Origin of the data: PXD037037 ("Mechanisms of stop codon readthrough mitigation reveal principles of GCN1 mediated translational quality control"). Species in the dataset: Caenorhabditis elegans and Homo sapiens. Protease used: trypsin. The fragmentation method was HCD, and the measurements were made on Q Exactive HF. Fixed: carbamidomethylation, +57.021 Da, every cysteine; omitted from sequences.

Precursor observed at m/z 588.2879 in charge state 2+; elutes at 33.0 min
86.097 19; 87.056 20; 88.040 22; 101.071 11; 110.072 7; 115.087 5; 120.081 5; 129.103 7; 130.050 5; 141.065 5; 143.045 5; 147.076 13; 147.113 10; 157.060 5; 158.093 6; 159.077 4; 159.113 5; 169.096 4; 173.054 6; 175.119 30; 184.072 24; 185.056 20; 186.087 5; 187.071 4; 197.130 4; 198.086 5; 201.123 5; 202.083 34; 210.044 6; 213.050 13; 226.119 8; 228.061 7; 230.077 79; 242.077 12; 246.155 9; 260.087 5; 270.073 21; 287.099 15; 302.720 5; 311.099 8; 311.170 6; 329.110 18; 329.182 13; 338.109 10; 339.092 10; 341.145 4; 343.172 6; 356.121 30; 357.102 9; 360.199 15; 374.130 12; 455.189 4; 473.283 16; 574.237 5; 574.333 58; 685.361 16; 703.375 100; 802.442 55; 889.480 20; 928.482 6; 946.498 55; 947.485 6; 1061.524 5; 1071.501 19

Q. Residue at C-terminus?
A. Arginine, R.

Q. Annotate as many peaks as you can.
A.
175.119 y1
246.155 y2
360.199 y3
473.283 y4
574.333 y5
703.375 y6
802.442 y7
889.480 y8
946.498 y9
1061.524 y10
230.077 b2
287.099 b3
374.130 b4
158.093 y1-17
343.172 y3-17
685.361 y6-18
928.482 y9-18
213.050 b2-17
270.073 b3-17
356.121 b4-18
357.102 b4-17
455.189 b5-18
87.056 a1
202.083 a2
173.054 int(DG)
186.087 int(NA)
242.077 int(DGS-18)
260.087 int(DGS)
311.170 int(TIN-18)
329.182 int(TIN)
86.097 imm(L/I)
88.040 imm(D)

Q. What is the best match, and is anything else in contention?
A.
* NDGSVETINAR (0.99)

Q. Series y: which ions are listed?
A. y1, y2, y3, y4, y5, y6, y7, y8, y9 and y10.

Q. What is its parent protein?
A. Dihydrolipoyl dehydrogenase, mitochondrial (dld-1, O17953, Caenorhabditis elegans), residues 153 to 163.

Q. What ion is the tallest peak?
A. That's y6 at m/z 703.375, in other words the last 6 residues (ETINAR), charge 1+.

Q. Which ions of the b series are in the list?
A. b2, b3 and b4.